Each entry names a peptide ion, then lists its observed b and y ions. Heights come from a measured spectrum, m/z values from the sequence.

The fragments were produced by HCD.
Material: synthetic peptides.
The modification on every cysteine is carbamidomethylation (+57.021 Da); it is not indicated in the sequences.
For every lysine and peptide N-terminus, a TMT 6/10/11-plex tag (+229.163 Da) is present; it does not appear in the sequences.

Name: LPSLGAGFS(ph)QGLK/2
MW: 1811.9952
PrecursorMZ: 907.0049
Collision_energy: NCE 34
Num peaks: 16
343.254 100 b1
376.276 52 y1
440.307 4 b2
489.360 9 y2
527.339 9 b3
546.381 16 y3
640.423 9 b4
674.440 13 y4
697.445 6 b5
735.881 3 y12^2+
768.482 6 b6
825.503 6 b7
841.438 3 y5
972.572 5 b8
1173.587 2 y9
1470.755 3 y12

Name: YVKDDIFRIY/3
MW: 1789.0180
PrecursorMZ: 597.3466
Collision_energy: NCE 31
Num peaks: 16
182.081 6 y1
295.165 5 y2
393.234 6 b1
425.284 4 b3^2+
451.266 2 y3
482.797 41 b4^2+
492.302 5 b2
540.310 100 b5^2+
596.853 73 b6^2+
598.335 8 y4
649.869 6 y8^2+
670.387 23 b7^2+
699.403 15 y9^2+
711.419 48 y5
826.446 25 y6
941.473 3 y7

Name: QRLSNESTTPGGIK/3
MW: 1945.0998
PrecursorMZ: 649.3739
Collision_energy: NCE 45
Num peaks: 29
257.669 14 b2^2+
314.211 2 b3^2+
350.731 12 y5^2+
357.727 4 b4^2+
358.229 19 b1
376.276 91 y1
401.255 4 y6^2+
414.748 14 b5^2+
479.269 38 b6^2+
489.360 18 y2
514.330 6 b2
522.785 24 b7^2+
546.381 37 y3
559.816 16 y9^2+
573.309 9 b8^2+
603.403 100 y4
623.833 3 b9^2+
627.414 2 b3
700.456 81 y5
700.870 2 b11^2+
714.446 5 b4
801.503 7 y6
828.489 10 b5
957.531 16 b6
1044.564 8 b7
1118.625 9 y9
1145.611 4 b8
1246.659 3 b9
1457.755 2 b12